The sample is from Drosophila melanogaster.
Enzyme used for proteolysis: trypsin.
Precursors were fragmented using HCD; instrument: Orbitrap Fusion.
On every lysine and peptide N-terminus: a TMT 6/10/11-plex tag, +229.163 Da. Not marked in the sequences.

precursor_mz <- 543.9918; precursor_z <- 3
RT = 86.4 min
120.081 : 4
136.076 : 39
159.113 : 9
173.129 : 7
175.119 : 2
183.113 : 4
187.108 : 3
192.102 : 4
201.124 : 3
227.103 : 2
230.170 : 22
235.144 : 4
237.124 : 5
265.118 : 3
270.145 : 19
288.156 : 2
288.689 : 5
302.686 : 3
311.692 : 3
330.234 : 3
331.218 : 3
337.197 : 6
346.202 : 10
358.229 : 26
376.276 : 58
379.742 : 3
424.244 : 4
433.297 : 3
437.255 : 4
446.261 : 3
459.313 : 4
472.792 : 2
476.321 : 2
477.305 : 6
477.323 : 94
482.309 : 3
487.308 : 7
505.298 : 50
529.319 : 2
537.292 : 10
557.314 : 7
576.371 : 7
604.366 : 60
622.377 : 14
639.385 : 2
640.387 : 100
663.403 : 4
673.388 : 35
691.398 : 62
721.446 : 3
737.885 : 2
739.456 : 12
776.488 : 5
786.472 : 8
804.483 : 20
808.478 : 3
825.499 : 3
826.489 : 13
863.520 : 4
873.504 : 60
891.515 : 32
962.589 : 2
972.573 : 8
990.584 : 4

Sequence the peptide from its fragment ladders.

Precursor m/z 543.9918, charge 3+, neutral mass 1628.954 Da.

Here is the y series, read from the C-terminus and starting from water plus a proton (19.018):
y1 376.276: +357.258 = K(+229.16)
y2 477.323: +101.047 = T
y3 640.387: +163.064 = Y
y4 739.456: +99.069 = V
y5 826.489: +87.033 = S
The gap from the last y ion to the whole peptide (MH+) is 803.47, which corresponds to an unassigned stretch

b ions in order from the N-terminus, measured from a proton (1.007):
b1 358.229: +357.222 = Q with the terminal +229.16
b2 505.298: +147.069 = F
b3 604.366: +99.068 = V
b4 691.398: +87.032 = S
b5 804.483: +113.085 = L/I
b6 891.515: +87.032 = S
b7 990.584: +99.069 = V
The whole peptide (MH+ - H2O) lies 621.37 above the last b ion, matching an unassigned stretch

For the matched peptide, QFVSLSVYTK, the calculated mass is 1628.954 Da. The steps do not tell L from I, so the letters chosen there are not shown by the ladders.

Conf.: confident
Assignments:
* 120.081 = immonium F
* 136.076 = immonium Y
* 159.113 = VS-CO internal
* 173.129 = SL-CO internal
* 183.113 = SL-H2O internal
* 187.108 = VS internal
* 201.124 = SL internal
* 230.170 = whole tag
* 237.124 = YT-CO internal
* 265.118 = YT internal
* 270.145 = SLS-H2O internal
* 288.156 = SLS internal
* 311.692 = y3-H2O 2+
* 330.234 = a1
* 358.229 = b1
* 376.276 = y1
* 459.313 = y2-H2O
* 477.305 = a2
* 477.323 = y2
* 505.298 = b2
* 576.371 = a3
* 604.366 = b3
* 622.377 = y3-H2O
* 640.387 = y3
* 663.403 = a4
* 673.388 = b4-H2O
* 691.398 = b4
* 721.446 = y4-H2O
* 739.456 = y4
* 776.488 = a5
* 786.472 = b5-H2O
* 804.483 = b5
* 808.478 = y5-H2O
* 826.489 = y5
* 863.520 = a6
* 873.504 = b6-H2O
* 891.515 = b6
* 962.589 = a7
* 972.573 = b7-H2O
* 990.584 = b7